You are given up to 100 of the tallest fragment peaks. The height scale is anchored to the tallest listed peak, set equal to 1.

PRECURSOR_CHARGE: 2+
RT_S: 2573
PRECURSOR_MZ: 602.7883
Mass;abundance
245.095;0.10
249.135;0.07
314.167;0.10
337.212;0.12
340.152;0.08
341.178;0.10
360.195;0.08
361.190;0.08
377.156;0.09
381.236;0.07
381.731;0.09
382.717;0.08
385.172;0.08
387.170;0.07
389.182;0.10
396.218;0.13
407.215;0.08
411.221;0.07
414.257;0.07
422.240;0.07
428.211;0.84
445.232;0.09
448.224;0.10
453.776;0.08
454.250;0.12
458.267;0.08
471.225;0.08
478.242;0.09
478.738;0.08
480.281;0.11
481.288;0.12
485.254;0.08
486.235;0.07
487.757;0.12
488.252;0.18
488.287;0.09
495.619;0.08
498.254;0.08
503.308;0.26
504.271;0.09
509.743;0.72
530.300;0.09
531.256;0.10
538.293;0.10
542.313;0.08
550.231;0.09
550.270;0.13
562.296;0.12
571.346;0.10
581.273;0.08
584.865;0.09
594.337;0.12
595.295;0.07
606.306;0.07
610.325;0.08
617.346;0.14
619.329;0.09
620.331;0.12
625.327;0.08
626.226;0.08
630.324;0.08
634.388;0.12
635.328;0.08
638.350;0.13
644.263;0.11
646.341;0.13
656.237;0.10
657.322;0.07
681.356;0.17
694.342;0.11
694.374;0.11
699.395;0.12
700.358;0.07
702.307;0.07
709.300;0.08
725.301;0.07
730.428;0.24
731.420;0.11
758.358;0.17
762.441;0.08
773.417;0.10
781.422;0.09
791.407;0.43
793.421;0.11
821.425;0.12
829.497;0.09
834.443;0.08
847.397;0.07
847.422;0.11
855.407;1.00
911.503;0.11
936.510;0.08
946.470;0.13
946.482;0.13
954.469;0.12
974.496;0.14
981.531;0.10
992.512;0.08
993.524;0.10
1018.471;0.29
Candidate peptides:
1) SVYPMM(ox)SVFK (45%)
2) SVYPM(ox)MSVFK (45%)
Localization is not certain.
Precursor neutral mass: 1203.562 Da
Peak identities (best match):
* 855.407 = y7
* 428.211 = y7(2+)
* 509.743 = y8(2+)
* 791.407 = y7-CH4SO
* 1018.471 = y8
* 758.358 = y6
* 550.270 = y9-H2O(2+)
* 954.469 = y8-CH4SO
* 480.281 = y4
* 314.167 = y5(2+)
* 360.195 = int. VYP
* 725.301 = b6
* 847.397 = b8-CH4SO

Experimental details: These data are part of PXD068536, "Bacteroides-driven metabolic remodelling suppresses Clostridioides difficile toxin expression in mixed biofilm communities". In terms of species, the sample is from Phocaeicola dorei CL02T00C15. The sample: strain: CL02T00C15; medium: SAB+ broth. Digested with trypsin. The instrument used was timsTOF Pro.